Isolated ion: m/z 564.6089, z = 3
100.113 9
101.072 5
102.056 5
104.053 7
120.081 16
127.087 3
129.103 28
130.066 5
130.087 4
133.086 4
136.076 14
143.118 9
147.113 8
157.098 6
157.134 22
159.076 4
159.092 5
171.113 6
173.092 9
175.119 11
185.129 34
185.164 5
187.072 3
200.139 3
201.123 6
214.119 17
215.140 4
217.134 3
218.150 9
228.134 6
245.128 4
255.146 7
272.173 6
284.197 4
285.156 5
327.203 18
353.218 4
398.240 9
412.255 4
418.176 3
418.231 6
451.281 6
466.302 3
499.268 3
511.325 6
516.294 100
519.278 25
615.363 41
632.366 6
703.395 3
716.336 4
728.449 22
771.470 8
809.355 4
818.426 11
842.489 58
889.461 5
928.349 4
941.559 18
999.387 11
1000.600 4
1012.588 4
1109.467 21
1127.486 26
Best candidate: GVGLTDEMADAITAEAK
ID confidence: 99%
PTMs: none; Chemical formula: C70H118N18O28S; Theoretical neutral mass: 1690.8084 Da; Precursor mass error: -2.1 ppm; Matched intensity: 23%; Cleavages seen: 11 of 16; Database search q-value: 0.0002; Organism: Trypanosoma brucei
Marked peaks:
* 102.056 = Imm-E
* 104.053 = Imm-M
* 129.103 = a2
* 130.087 = y1-17
* 147.113 = y1
* 157.098 = b2
* 200.139 = y2-18
* 201.123 = y2-17
* 214.119 = b3
* 218.150 = y2
* 327.203 = b4
* 418.231 = y4
* 519.278 = y5
* 632.366 = y6
* 703.395 = y7
* 818.426 = y8
* 889.461 = y9

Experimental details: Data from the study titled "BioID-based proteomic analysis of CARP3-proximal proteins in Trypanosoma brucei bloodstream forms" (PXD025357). Species sampled: Trypanosoma brucei. Experimental condition: material: cells; time: bloodstream form. The digesting enzyme was trypsin. The instrument in this experiment was Q Exactive. Charge deconvolution was applied to those fragments whose charge was readable.